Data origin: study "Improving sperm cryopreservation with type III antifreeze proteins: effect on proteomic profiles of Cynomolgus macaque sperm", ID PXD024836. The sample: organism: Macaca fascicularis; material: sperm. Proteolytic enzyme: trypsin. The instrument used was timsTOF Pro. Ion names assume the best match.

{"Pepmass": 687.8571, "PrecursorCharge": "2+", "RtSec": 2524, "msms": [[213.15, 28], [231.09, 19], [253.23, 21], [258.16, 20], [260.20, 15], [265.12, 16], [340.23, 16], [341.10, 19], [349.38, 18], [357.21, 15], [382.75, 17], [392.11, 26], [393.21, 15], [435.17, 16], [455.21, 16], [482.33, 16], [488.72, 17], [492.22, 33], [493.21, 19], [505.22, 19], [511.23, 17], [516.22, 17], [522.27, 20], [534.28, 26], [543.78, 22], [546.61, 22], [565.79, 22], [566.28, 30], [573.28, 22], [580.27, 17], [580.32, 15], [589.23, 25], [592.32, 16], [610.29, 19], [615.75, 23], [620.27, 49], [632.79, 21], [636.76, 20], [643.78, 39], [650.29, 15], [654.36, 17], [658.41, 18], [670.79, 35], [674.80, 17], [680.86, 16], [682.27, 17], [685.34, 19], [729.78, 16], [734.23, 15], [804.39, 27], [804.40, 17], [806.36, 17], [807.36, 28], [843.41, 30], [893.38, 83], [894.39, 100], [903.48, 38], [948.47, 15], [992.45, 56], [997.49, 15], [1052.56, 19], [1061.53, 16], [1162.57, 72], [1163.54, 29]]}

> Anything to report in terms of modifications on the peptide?
Yes, specifically carbamidomethylation on C11.

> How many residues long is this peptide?
Length: 13 residues.

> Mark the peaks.
492.22 -> y(4), 620.27 -> y(6) +GA, 806.36 -> y(7) +W, 893.38 -> y(8) +S, 992.45 -> y(9) +V, 1162.57 -> y(11) +GL, 482.33 -> b(5), 357.21 -> internal-GLVS

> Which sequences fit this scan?
LVGLVSWGAGC(cam)QK (high)